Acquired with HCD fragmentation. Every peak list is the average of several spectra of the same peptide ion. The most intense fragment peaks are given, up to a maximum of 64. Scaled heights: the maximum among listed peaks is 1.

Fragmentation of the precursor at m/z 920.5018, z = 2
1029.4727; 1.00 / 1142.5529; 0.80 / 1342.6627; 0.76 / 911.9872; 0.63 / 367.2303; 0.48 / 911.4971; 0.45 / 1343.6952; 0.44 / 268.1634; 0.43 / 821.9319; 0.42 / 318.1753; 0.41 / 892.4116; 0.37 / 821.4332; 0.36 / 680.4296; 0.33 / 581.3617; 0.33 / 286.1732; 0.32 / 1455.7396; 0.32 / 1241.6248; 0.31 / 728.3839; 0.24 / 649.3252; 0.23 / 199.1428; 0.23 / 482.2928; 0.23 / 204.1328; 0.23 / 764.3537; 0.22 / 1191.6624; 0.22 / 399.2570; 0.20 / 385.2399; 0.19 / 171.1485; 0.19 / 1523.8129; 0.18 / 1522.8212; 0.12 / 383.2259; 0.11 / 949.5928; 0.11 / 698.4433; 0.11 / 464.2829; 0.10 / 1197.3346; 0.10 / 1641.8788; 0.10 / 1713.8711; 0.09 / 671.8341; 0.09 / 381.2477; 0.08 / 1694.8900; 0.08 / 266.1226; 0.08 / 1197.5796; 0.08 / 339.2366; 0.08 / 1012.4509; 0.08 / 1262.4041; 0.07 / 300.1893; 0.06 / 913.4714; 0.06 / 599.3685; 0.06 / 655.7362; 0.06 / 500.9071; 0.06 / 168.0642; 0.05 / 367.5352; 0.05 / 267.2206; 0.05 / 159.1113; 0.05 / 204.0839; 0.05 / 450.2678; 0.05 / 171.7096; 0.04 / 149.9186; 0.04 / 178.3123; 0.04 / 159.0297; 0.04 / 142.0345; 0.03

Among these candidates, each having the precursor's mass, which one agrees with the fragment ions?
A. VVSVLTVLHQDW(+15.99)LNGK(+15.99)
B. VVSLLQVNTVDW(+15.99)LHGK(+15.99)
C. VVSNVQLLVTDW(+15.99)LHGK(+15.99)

VVSVLTVLHQDW(+15.99)LNGK(+15.99), labeled A. In terms of matched b and y ions, the counts are 18 for A, 5 for B and 4 for C.

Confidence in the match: confident
Peaks accounted for:
171.1485,a(2)
199.1428,b(2)
266.1226,HQ internal
268.1634,b(3)-H2O
286.1732,b(3)
300.1893,SVL internal
367.2303,b(4)-H2O
385.2399,b(4)
399.2570,VSVL internal
581.3617,b(6)-H2O
599.3685,b(6)
649.3252,y(5)
671.8341,y(11)++
680.4296,b(7)-H2O
698.4433,b(7)
728.3839,y(12)++
764.3537,y(6)
821.4332,y(14)++
821.9319,y(14)++ isotope
892.4116,y(7)
911.4971,precursor-H2O++
911.9872,precursor-NH3++
1012.4509,y(8)-NH3
1029.4727,y(8)
1142.5529,y(9)
1191.6624,b(11)
1241.6248,y(10)
1342.6627,y(11)
1455.7396,y(12)
1641.8788,y(14)